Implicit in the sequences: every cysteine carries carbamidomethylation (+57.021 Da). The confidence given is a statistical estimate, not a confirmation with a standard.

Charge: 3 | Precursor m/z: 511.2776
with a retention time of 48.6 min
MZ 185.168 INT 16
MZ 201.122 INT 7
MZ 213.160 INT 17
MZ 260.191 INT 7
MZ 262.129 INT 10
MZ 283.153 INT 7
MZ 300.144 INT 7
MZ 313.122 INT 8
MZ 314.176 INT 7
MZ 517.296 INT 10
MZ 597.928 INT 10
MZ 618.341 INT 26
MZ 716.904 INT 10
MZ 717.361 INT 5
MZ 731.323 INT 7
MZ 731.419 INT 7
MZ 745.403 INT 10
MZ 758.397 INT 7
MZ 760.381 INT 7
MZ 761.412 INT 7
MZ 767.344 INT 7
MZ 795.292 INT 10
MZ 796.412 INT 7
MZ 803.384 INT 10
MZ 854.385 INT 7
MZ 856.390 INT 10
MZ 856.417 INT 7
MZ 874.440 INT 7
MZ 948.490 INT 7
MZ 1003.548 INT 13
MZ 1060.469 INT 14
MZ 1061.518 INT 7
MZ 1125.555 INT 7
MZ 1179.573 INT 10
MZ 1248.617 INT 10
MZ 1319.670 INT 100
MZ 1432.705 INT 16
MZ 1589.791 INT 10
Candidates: {"VLAGDKGCITAADLK": 0.90}
PTMs: only the fixed ones; Molecular formula: C65H114N18O22S; Monoisotopic mass: 1530.8076 Da; Precursor mass error: +2.2 ppm; Explained intensity: 45%; Bond coverage: 6 of 14; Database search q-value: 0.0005; Protein: Alpha actinin sarcomeric (D915_005898, A0A4E0R869); Protein positions: 842-856; Measured neutral mass: 1530.811 Da
Peak assignments:
185.168	a2
213.160	b2
517.296	y5
618.341	y6
731.419	y7
874.440	y8-NH3
948.490	y9
1248.617	y12
1319.670	y13

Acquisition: Species sampled: Fasciola hepatica. The sample: material: extracellular vesicles from excretory-secretory products; time: adult stage, 5 h culture; extract: gravity flow dialysis isolation. The protein sample was treated with trypsin for digestion.